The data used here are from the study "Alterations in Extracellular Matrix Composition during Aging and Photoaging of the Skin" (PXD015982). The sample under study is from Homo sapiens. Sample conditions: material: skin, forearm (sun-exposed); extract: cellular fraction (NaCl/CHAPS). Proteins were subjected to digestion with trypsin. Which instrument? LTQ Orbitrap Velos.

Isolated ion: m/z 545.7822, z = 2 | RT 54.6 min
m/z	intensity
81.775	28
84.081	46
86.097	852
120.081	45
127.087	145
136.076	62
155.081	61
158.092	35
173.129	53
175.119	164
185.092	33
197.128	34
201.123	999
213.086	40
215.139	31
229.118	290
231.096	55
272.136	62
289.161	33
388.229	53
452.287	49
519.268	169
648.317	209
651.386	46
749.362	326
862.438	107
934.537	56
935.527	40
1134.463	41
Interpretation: DLLTEMVNR
Confidence in the match: 0.99
Modifications: none; Elemental formula: C45H79N13O16S; Calculated monoisotopic mass: 1089.5488 Da; Mass error: +0.9 ppm; Cleavages seen: 7 of 8; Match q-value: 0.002; Termini: one end was not made by the enzyme
Labelled peaks:
m/z 175.119: y1
m/z 289.161: y2
m/z 388.229: y3
m/z 519.268: y4
m/z 648.317: y5
m/z 749.362: y6
m/z 862.438: y7
m/z 229.118: b2
m/z 158.092: y1-NH3
m/z 272.136: y2-NH3
m/z 201.123: a2
m/z 197.128: int(LT-H2O)
m/z 213.086: int(TE-H2O)
m/z 215.139: int(LT)
m/z 231.096: int(TE)
m/z 86.097: Imm-L/I